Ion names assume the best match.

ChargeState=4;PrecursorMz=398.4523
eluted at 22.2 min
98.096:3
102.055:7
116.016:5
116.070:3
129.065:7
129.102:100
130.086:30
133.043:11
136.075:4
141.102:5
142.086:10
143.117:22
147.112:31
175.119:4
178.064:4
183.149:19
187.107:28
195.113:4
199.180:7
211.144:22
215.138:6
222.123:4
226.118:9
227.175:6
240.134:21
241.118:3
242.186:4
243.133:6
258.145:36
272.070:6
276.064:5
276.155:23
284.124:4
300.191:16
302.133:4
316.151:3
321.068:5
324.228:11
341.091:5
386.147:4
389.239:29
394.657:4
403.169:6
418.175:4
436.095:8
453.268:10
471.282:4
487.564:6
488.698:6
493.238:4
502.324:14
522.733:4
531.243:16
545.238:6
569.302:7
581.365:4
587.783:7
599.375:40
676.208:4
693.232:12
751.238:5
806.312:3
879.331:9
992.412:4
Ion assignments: 147.112 is y(1); 276.155 is y(2); 389.239 is y(3); 502.324 is y(4); 599.375 is y(5); 300.191 is y(5)++; 493.238 is y(11)+++; 242.186 is b(2); 806.312 is b(6); 992.412 is b(7); 545.238 is b(8)++; 129.102 is y(1)-H2O; 130.086 is y(1)-NH3; 258.145 is y(2)-H2O; 581.365 is y(5)-H2O; 394.657 is b(6)-H2O++; 324.228 is internal-PLL; 418.175 is internal-KEC(+57.02); 436.095 is internal-C(+57.02)C(+57.02)D; 453.268 is internal-PLLE; 102.055 is E immonium; 133.043 is C(cam) immonium
Best hit: LKEC(+57.02)C(+57.02)DK(+58.01)PLLEK
Confidence in the match: fair, 70%
Other contenders: none of these (speculative, 30%)

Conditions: The sample was prepared from Mus musculus. Recorded for this sample: material: keratinocytes; genotype: Cre-inducible TurboID-MAP3K1 transgenic. Peptides were generated by digestion with trypsin. The instrument was Orbitrap Eclipse, and the fragmentation method was HCD.